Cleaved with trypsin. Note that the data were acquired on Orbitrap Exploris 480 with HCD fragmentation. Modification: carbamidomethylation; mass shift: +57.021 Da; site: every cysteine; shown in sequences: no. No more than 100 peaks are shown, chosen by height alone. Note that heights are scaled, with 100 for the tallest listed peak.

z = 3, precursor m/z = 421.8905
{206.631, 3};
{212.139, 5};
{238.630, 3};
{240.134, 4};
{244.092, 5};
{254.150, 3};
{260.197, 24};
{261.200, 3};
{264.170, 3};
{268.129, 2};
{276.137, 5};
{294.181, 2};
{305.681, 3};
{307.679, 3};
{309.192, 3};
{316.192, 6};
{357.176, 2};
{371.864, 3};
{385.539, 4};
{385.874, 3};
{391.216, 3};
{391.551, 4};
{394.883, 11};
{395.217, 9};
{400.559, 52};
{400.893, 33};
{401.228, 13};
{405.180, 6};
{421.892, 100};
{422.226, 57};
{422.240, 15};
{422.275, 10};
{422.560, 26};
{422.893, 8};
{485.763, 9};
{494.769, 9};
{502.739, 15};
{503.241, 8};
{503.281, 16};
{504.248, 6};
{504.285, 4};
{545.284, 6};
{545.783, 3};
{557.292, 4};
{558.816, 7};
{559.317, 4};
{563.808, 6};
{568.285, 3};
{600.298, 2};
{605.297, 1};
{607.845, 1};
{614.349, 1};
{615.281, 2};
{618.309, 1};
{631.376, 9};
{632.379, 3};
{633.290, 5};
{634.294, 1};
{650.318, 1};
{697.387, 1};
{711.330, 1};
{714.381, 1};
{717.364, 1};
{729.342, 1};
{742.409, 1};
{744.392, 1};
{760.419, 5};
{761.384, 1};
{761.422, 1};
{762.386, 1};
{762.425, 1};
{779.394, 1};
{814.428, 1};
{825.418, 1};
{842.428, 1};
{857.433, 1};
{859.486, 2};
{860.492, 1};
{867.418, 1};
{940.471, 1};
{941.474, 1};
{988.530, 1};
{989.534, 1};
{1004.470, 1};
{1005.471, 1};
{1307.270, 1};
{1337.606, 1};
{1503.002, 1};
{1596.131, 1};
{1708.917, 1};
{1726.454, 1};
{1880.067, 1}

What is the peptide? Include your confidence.
M(+15.99)KEVEKNEIK
Confidence: 0.99

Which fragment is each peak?
y2 260.20 | y4 503.28 | y5 631.38 | y5^2+ 316.19 | y6 760.42 | y7 859.49 | y8 988.53 | y8^2+ 494.77 | y9^2+ 558.82 | b2 276.14 | b3 405.18 | b5 633.29 | b6 761.38 | b8 1004.47 | b8^2+ 502.74 | y5-NH3 614.35 | y5-NH3^2+ 307.68 | y6-H2O 742.41 | y8-H2O^2+ 485.76 | b2-CH4SO 212.14 | b5-H2O 615.28 | b6-CH4SO 697.39 | b8-CH4SO 940.47 | a5 605.30 | precursor-CH4SO^3+ 400.56 | precursor^3+ 421.89 | NE internal 244.09 | NEI internal 357.18 | y2 iso1 261.20 | precursor-CH4SO^3+ iso1 400.89 | precursor-CH4SO^3+ iso2 401.23 | precursor^3+ iso1 422.23 | precursor^3+ iso2 422.56 | precursor^3+ iso3 422.89 | b8^2+ iso1 503.24 | y4 iso1 504.29 | y9^2+ iso1 559.32 | y5 iso1 632.38 | b5 iso1 634.29 | y6 iso1 761.42 | b6 iso1 762.39 | y6 iso2 762.43 | y7 iso1 860.49 | b8-CH4SO iso1 941.47 | y8 iso1 989.53 | b8 iso1 1005.47

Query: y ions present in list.
y2, y4, y5, y6, y7, y8 and y9.

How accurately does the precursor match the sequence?
Error -3.5 ppm vs. calculated m/z 421.8920.

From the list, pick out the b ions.
b2, b3, b5, b6 and b8.